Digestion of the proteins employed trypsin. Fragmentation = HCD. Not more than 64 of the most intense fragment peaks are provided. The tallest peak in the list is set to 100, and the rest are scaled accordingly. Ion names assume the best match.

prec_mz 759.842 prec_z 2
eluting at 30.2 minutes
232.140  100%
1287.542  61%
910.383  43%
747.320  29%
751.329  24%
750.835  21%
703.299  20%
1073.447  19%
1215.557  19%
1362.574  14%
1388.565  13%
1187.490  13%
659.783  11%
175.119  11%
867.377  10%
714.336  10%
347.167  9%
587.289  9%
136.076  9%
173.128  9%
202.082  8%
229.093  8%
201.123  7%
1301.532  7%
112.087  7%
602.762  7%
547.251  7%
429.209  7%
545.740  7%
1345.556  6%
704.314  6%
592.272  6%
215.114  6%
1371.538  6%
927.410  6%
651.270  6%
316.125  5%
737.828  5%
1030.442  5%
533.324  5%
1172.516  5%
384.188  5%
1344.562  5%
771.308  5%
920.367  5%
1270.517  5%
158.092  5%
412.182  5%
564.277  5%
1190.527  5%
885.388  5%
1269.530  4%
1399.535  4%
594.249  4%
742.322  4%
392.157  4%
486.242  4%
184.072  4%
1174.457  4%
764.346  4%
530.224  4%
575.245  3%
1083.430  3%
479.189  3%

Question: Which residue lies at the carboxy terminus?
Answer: Arginine, i.e. R.

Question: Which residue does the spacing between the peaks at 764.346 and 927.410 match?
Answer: The observed gap, 163.064, agrees with the residue mass of tyrosine (Y), 163.063.

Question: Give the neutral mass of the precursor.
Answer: It is 1517.669 Da, since (m/z − 1.00728) × 2 gives that value.

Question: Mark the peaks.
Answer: {"y1+ +R": 175.119, "y2+ +G": 232.140, "y3+ +D": 347.167, "y6+ +C[Carbamidomethyl]TR": 764.346, "y7+ +Y": 927.410, "y8++ +Y": 545.740, "y9++ +N": 602.762, "y10++ +N": 659.783, "y11++ +S": 703.299, "b2+ +LS": 201.123, "b4+ +NN": 429.209, "b5+ +Y": 592.272, "b9+": 1172.516, "b10+ +D": 1287.542, "b11+ +G": 1344.562, "y1-NH3+": 158.092, "y2-NH3+": 215.114, "y4-NH3+": 486.242, "y5-NH3+": 587.289, "y6-NH3+": 747.320, "y7-NH3+": 910.383, "y8-NH3+": 1073.447, "y9-NH3+": 1187.490, "y9-NH3++": 594.249, "y10-NH3+": 1301.532, "y10-NH3++": 651.270, "y11-NH3+": 1388.565, "b4-NH3+": 412.182, "b5-NH3+": 575.245, "b10-H2O+": 1269.530, "b10-NH3+": 1270.517, "a2+": 173.128, "a5+": 564.277, "precursor-H2O++": 750.835, "precursor-NH3++": 751.329, "SN-H2O internal": 184.072, "SN internal": 202.082, "NN internal": 229.093, "SNN internal": 316.125, "NNY internal": 392.157, "SNNY internal": 479.189, "R-NH3 immonium": 112.087, "Y immonium": 136.076, "b11+ iso1": 1345.556}

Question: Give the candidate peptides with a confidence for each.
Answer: LSNNYYC[Carbamidomethyl]TRDGR
P(correct): 99%
Other candidates: nothing close